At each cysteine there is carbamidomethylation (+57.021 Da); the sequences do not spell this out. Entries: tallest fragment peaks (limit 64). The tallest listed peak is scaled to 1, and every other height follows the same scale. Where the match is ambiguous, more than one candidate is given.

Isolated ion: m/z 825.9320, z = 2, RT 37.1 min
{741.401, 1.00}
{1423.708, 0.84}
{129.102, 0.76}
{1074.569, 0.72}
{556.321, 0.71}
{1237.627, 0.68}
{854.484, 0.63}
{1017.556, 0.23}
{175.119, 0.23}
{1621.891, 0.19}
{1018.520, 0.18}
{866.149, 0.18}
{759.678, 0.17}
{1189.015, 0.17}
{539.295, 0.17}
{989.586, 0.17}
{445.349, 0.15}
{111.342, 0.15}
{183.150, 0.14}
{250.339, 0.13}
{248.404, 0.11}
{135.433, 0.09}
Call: KVGEYGYLGQPNAVR (99%)
Molecular formula: C74H115N21O22; Calculated monoisotopic mass: 1649.8526 Da; Explained intensity: 67%; Bonds covered: 8 of 14; Protein match: Homeobox protein Hox-A1 (HOXA1, P49639); Residues: 219-233; Organism: Homo sapiens; Stretches of unproven order: K1-V2, G3-E4, G9-Q10, P11-V14
Labelled peaks:
mz,ion
175.119,y1
539.295,y5-NH3
556.321,y5
741.401,y7
854.484,y8
1017.556,y9
1074.569,y10
1237.627,y11
1423.708,y13

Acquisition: Organism: Homo sapiens. Acquired with HCD fragmentation.